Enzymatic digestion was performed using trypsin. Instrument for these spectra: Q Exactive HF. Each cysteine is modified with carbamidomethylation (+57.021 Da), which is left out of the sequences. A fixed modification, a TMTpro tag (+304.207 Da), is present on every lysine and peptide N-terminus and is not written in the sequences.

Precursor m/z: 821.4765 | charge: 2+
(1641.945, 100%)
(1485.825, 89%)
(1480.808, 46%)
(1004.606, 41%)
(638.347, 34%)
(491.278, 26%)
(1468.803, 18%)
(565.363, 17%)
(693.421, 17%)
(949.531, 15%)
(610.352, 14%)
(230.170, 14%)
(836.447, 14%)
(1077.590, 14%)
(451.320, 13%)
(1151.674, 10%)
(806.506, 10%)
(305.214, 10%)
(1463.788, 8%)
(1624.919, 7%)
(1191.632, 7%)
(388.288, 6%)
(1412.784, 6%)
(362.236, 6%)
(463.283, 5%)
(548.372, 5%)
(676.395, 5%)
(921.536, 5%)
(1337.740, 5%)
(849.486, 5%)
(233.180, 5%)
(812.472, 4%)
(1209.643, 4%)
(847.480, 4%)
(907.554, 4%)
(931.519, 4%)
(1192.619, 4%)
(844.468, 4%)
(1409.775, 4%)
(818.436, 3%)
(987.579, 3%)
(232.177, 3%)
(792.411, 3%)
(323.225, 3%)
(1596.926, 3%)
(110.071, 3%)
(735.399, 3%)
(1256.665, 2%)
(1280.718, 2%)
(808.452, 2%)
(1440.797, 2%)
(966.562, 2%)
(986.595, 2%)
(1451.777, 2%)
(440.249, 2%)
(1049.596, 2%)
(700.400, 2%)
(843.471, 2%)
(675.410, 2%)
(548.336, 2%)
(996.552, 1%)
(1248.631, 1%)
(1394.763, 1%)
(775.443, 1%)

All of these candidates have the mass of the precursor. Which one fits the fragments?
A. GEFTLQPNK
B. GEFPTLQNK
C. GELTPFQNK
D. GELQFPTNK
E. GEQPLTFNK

The answer is GEFPTLQNK, option B. Ion types: b and y; matched: 10 for A, 16 for B, 10 for C, 8 for D and 8 for E.

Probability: 99%
Peak labels: 305.21 (intact tag), 362.24 (b1), 440.25 (internal-PTLQ), 451.32 (y1), 463.28 (a2), 491.28 (b2), 548.34 (y2-NH3), 565.36 (y2), 610.35 (a3), 638.35 (b3), 675.41 (y3-H2O), 676.40 (y3-NH3), 693.42 (y3), 735.40 (b4), 806.51 (y4), 808.45 (a5), 812.47 (p-H2O(2+)), 818.44 (b5-H2O), 836.45 (b5), 907.55 (y5), 921.54 (a6), 931.52 (b6-H2O), 949.53 (b6), 986.60 (y6-H2O), 987.58 (y6-NH3), 1004.61 (y6), 1049.60 (a7), 1077.59 (b7), 1151.67 (y7), 1191.63 (b8), 1280.72 (y8), 1641.95 (p)